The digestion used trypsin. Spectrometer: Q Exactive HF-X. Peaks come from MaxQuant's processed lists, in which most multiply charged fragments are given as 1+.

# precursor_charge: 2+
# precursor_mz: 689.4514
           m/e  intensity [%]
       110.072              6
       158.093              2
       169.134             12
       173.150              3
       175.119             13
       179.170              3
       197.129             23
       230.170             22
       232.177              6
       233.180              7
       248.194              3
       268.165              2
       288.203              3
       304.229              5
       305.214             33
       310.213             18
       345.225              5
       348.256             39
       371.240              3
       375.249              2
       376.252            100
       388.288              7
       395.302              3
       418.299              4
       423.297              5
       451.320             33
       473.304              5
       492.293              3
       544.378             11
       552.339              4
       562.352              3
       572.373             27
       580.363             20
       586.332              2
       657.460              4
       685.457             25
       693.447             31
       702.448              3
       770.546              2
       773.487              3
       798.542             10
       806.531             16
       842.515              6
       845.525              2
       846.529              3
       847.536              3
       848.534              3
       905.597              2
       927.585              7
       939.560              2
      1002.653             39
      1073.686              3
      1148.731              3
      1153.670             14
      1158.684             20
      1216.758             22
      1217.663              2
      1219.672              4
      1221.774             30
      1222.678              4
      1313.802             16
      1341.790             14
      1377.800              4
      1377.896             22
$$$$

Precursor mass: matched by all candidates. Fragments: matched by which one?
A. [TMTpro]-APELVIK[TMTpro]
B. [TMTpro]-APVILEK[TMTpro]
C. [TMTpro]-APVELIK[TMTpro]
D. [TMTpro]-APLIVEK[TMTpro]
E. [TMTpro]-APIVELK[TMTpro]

B, which is [TMTpro]-APVILEK[TMTpro]. Matches (b and y ions) = 6 for A, 12 for B, 8 for C, 8 for D and 8 for E.

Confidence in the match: confident, 99%
Ion assignments: 169.134 = internal PV-CO, 197.129 = internal PV, 305.214 = tag ion, 310.213 = internal PVI, 348.256 = a1, 376.252 = b1, 423.297 = internal PVIL, 451.320 = y1, 473.304 = b2, 544.378 = a3, 552.339 = internal PVILE, 562.352 = y2-H2O, 572.373 = b3, 580.363 = y2, 657.460 = a4, 685.457 = b4, 693.447 = y3, 770.546 = a5, 798.542 = b5, 806.531 = y4, 905.597 = y5, 927.585 = b6, 1002.653 = y6, 1377.896 = prec